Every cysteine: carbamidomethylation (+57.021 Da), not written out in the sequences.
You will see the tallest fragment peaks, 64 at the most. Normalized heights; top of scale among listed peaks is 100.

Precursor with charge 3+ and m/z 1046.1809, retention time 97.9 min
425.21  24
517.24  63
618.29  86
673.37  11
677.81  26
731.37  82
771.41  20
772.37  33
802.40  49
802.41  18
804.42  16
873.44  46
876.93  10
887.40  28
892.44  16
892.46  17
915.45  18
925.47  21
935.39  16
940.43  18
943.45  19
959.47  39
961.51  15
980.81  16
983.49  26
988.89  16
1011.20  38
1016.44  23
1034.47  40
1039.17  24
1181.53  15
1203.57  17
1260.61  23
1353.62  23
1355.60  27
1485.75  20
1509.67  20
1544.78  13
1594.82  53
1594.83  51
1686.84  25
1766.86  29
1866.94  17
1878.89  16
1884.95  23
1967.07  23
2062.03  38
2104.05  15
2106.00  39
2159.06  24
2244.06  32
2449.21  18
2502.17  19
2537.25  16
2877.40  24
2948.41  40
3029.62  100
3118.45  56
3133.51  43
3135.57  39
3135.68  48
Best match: VNAQDMLDFFATPAAGQTQVASAALTQQAGN (prob. 99%)
Chemical formula: C134H210N38O47S | Precursor mass error: +8.8 ppm | Share of listed intensity explained: 39% | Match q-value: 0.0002 | Stretches of unproven order: V1-L7, G16-T18, Q19-V20, A21-S22, Q27-N31
Peak labels:
| m/z | ion |
|---|---|
| 425.21 | int. PAAGQ |
| 517.24 | y5 |
| 618.29 | y6 |
| 731.37 | y7 |
| 772.37 | b7 |
| 802.41 | y8 |
| 873.44 | y9 |
| 887.40 | b8 |
| 943.45 | y10-NH3 |
| 1016.44 | b9-H2O |
| 1034.47 | b9 |
| 1181.53 | b10 |
| 1353.62 | b12 |
| 1544.78 | y16 |
| 1686.84 | y18 |
| 1766.86 | y19-NH3 |
| 1866.94 | y20-H2O |
| 1878.89 | b18 |
| 1884.95 | y20 |
| 2106.00 | b20 |
| 2159.06 | b21-H2O |
| 2502.17 | b25-NH3 |

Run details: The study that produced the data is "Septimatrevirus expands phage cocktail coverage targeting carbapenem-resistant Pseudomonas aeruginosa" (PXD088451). Enzymatic digestion was performed using trypsin. Data acquired on timsTOF HT.